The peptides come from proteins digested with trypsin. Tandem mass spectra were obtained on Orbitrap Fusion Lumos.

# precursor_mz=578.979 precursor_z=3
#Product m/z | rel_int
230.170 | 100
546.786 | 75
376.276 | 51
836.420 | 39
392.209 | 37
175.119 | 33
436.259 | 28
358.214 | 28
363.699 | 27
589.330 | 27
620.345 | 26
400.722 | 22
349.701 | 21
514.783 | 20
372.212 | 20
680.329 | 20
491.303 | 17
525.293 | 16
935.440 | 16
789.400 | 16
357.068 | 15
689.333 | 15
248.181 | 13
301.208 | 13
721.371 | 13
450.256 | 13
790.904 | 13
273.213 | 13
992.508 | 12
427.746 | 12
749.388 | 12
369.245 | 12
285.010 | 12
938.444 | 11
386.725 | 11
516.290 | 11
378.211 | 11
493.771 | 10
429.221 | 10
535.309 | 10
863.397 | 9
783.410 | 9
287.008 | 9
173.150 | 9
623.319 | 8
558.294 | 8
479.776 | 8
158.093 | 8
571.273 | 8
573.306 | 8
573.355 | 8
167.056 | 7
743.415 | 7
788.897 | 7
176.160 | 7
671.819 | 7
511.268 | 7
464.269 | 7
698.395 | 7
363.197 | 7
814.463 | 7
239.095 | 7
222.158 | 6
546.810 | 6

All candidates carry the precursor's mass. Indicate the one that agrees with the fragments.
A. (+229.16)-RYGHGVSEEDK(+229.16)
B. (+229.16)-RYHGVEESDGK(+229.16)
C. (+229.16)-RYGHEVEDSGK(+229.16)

Result: A, (+229.16)-RYGHGVSEEDK(+229.16). Matched b and y ions per candidate: 13 for A, 5 for B and 5 for C.

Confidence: near certain, 99%
Marked peaks: intact tag = 230.17, b4-NH3²⁺ = 363.70, b4²⁺ = 372.21, y1 = 376.28, b5-NH3²⁺ = 392.21, b5²⁺ = 400.72, b6²⁺ = 450.26, y2 = 491.30, b7²⁺ = 493.77, b8²⁺ = 558.29, p-NH3³⁺ = 573.31, b3-NH3 = 589.33, y3 = 620.35, b10-NH3²⁺ = 671.82, b10²⁺ = 680.33, b4 = 743.42, y4 = 749.39, b5-NH3 = 783.41, y5 = 836.42, y7 = 992.51